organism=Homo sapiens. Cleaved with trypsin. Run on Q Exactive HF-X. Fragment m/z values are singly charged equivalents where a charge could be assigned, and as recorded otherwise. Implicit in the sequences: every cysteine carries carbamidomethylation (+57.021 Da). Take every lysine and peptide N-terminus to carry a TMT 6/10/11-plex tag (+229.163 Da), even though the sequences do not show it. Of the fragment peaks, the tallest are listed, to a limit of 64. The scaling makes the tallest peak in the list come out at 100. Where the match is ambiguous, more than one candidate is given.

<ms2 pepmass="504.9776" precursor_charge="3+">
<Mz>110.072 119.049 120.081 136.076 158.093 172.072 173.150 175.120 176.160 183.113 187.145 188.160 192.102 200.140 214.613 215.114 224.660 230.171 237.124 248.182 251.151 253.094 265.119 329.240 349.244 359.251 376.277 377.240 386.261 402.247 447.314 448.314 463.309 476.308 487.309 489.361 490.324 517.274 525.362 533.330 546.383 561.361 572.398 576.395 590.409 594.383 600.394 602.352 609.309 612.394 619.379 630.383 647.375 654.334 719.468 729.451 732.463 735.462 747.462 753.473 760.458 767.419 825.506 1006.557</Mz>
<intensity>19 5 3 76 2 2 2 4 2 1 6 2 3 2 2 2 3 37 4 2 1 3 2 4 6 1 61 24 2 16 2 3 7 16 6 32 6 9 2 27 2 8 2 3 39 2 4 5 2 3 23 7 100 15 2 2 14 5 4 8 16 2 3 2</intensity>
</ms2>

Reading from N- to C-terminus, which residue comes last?
K = lysine.

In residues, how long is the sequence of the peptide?
It contains 9 residues.

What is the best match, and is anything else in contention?
FVGNIYTLK, probability 0.99

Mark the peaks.
  120.081 imm F
  136.076 imm Y
  172.072 internal GN
  230.171 whole tag
  237.124 internal YT-CO
  265.119 internal YT
  349.244 a1
  359.251 y1-NH3
  376.277 y1
  377.240 b1
  448.314 a2
  476.308 b2
  489.361 y2
  533.330 b3
  572.398 y3-H2O
  590.409 y3
  619.379 a4
  647.375 b4
  732.463 a5
  735.462 y4-H2O
  753.473 y4
  760.458 b5
  1006.557 b7-H2O

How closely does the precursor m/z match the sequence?
The error is -0.5 ppm relative to the theoretical m/z of 504.9779.

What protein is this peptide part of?
Protein Wiz (WIZ, O95785), residues 1589 to 1597.

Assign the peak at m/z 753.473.
The signal at m/z 753.473 corresponds to y4, namely the last 4 residues (YTLK), charge 1+.